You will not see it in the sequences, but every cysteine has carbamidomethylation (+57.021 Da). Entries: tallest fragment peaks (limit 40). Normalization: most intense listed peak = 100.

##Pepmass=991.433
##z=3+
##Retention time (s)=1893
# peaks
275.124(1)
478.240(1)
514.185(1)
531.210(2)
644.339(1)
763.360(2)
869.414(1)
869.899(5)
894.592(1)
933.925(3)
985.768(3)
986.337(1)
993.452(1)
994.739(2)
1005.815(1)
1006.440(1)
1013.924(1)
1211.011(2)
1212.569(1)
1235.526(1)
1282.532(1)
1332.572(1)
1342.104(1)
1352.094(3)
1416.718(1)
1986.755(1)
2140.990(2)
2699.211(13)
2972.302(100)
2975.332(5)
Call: LCMGSGLNLCEPN[+0.9840]NKEGYYGYTGAFR (speculative, 35%)
Ions assigned: 763.360 is y13(2+), 869.414 is y15(2+), 933.925 is y16(2+), 1013.924 is y17(2+), 1212.569 is y21(2+), 2699.211 is y24, 1235.526 is b11, 1332.572 is b12, 531.210 is b5-H2O, 985.768 is prec-NH3(3+), 2972.302 is prec

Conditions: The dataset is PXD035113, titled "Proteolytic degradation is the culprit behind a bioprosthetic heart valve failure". This sample is of Homo sapiens origin. Enzyme used for proteolysis: trypsin. MS/MS acquired on maXis.